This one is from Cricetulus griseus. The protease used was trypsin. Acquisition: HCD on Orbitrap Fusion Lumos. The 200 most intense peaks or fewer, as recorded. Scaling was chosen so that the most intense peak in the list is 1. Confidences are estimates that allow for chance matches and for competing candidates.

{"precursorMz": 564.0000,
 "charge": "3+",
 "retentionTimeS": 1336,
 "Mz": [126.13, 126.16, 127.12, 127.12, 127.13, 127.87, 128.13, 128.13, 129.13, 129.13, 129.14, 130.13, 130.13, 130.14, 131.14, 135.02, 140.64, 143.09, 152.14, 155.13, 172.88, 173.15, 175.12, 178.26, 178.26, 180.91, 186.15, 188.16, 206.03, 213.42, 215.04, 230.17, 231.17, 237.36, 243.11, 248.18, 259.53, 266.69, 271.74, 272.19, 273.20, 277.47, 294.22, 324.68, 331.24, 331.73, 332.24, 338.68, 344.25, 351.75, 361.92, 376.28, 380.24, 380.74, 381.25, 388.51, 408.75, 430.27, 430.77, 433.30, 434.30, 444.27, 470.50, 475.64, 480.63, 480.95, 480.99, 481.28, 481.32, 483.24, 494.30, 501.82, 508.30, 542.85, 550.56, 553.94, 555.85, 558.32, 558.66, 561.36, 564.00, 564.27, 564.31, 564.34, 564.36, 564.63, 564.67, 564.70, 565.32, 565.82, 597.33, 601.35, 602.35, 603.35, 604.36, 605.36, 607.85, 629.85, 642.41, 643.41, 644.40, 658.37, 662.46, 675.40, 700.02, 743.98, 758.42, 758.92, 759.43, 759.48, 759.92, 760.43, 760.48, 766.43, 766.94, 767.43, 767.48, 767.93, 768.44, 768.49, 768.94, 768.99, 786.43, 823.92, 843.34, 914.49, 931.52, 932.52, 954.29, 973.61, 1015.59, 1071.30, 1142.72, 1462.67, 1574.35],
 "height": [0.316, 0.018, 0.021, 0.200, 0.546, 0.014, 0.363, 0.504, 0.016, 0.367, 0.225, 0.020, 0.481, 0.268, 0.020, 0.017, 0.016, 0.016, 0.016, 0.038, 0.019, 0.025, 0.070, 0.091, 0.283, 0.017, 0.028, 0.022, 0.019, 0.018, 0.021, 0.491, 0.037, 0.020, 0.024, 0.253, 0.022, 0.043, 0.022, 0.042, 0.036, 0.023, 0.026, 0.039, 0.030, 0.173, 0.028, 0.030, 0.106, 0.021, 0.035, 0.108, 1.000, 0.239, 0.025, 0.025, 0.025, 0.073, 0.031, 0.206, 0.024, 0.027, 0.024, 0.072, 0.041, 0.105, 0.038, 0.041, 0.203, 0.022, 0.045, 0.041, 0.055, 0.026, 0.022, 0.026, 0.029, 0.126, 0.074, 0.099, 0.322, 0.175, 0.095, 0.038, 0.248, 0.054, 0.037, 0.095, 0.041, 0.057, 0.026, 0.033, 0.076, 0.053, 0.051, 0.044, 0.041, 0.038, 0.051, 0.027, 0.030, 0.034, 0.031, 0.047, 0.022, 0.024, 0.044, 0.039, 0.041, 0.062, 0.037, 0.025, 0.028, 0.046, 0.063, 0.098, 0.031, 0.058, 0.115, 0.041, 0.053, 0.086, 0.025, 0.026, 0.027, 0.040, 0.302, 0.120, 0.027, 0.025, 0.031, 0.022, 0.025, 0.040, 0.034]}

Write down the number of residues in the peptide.
It contains 10 residues.

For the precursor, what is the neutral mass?
1688.978 Da, where the mass equals 3 times (m/z − 1.00728).

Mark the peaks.
126.13  tag reporter
127.12  tag reporter
127.12  tag reporter
127.13  tag reporter
128.13  tag reporter
128.13  tag reporter
129.13  tag reporter
129.13  tag reporter
129.14  tag reporter
130.13  tag reporter
130.13  tag reporter
130.14  tag reporter
131.14  tag reporter
230.17  whole tag
231.17  whole tag isotope
294.22  b1^2+
376.28  y1
380.24  b3^2+
380.74  b3^2+ isotope
381.25  b3^2+ 2nd isotope
408.75  b4^2+
433.30  y2
434.30  y2 isotope
444.27  b5^2+
508.30  b6^2+
558.32  parent-NH3^3+
558.66  parent-NH3^3+ isotope
561.36  y3
564.00  parent^3+
564.34  parent^3+ isotope
564.67  parent^3+ 2nd isotope
658.37  y4-NH3
675.40  y4
759.48  b3
760.48  b3 isotope
786.43  y5-NH3
914.49  y7-NH3
931.52  y7
932.52  y7 isotope
1015.59  b6

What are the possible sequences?
(tmt)-K(tmt)GDGAQNQGK(tmt)
Conf.: near certain
Competing matches: none in contention

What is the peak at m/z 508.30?
At m/z 508.30 the ion is b6^2+, which denotes the first 6 residues (KGDGAQ), charge 2+.

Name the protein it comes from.
Ribosome-binding protein 1 (I79_001876, G3GVX1), residues 556 to 565; number of other genes with the same peptide: 1.

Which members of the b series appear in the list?
b1, b3, b4, b5 and b6.